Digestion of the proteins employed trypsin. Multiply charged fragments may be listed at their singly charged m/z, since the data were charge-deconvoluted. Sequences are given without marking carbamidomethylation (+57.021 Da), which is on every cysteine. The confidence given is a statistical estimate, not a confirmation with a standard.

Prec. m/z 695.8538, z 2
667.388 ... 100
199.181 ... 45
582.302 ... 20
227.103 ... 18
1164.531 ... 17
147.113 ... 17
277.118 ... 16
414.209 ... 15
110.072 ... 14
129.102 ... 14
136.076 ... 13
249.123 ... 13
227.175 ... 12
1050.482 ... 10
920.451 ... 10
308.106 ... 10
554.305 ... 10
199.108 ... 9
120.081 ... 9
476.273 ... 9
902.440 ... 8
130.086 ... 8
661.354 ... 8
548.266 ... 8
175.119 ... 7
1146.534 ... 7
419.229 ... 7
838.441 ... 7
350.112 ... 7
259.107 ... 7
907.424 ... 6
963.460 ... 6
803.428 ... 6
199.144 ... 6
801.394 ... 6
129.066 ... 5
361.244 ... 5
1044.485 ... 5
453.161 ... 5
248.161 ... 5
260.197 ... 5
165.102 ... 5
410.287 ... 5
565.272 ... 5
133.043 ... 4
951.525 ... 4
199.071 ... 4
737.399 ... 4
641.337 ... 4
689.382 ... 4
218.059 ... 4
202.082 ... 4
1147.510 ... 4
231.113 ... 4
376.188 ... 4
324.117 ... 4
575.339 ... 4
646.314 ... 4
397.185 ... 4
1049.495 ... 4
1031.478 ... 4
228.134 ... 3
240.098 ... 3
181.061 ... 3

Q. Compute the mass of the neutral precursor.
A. Multiplying (m/z − 1.00728) by 2 gives a neutral mass of 1389.693 Da.

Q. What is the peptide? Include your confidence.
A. LINSCNNVDTLK, probability 0.99

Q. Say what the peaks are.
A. a2+ = 199.18; y10+ = 1164.53; y1+ = 147.11; y1-H2O+ = 129.10; b2+ = 227.18; y9+ = 1050.48; y4+ = 476.27; y1-NH3+ = 130.09; y8+ = 963.46; y7+ = 803.43; y3+ = 361.24; y2+ = 260.20; immonium C(cam) = 133.04; y6+ = 689.38; y10-NH3+ = 1147.51; y5+ = 575.34

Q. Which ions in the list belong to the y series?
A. y1, y2, y3, y4, y5, y6, y7, y8, y9 and y10.

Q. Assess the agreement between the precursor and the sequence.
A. The expected m/z is 695.8534, making the error +0.6 ppm.

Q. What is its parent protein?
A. SFRICE_000986 (SFRICE_000986, A0A2H1VBC5, Spodoptera frugiperda), residues 286 to 297; number of other genes with the same peptide: 3.